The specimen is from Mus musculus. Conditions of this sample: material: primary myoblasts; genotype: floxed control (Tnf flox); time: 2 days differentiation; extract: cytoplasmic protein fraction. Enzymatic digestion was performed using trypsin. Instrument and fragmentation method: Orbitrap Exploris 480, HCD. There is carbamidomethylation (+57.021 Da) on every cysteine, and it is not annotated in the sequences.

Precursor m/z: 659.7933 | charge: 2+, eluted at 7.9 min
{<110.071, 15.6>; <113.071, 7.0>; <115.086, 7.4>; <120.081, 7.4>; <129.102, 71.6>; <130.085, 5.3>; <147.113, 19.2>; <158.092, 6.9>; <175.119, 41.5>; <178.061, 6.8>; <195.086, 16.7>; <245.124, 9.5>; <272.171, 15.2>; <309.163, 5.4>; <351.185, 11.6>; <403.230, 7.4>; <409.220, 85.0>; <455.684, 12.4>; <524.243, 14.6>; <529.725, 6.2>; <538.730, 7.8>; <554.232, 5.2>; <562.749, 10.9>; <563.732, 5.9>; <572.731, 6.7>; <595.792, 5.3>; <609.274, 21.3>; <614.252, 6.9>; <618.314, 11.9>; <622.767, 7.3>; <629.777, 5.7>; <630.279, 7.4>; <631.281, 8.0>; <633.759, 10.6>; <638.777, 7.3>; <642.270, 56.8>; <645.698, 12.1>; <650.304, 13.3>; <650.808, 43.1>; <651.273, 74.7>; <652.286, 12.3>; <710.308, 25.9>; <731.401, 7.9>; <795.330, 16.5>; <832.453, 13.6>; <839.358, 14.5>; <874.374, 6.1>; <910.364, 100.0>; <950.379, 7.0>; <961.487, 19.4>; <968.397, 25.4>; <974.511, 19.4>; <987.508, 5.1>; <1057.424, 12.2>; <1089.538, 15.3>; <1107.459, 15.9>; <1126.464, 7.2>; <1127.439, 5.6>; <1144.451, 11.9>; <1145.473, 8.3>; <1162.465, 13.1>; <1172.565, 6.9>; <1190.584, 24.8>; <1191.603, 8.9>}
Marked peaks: 910.364 b8, 409.220 y3, 651.273 precursor-NH3 2+, 175.119 y1, 710.308 y6, 968.397 y8, 609.274 b5, 195.086 b2, 795.330 b7, 1107.459 y9-NH3, 110.071 immonium H, 524.243 y4, 839.358 y7, 455.684 b8 2+, 1057.424 b9, 1144.451 b10, 351.185 b3, 562.749 y9 2+, 245.124 y2-NH3, 631.281 y10 2+, 120.081 immonium F, 622.767 y10-NH3 2+, 1126.464 b10-H2O, 950.379 y8-H2O, 158.092 y1-NH3, 572.731 b10 2+, 563.732 b10-H2O 2+, 1127.439 b10-NH3, 554.232 y9-NH3 2+
Best hit: GHREEGEDFSR [confident, 99%]
Modifications: none | Chemical formula: C53H79N19O21 | Calculated monoisotopic mass: 1317.5698 Da | Mass error: +1.7 ppm | Bonds covered: 9 of 10 | From protein: Histidine rich calcium binding protein (Hrc, G5E8J6) | Organism: Mus musculus | Residues whose order the peaks leave open: G6-E7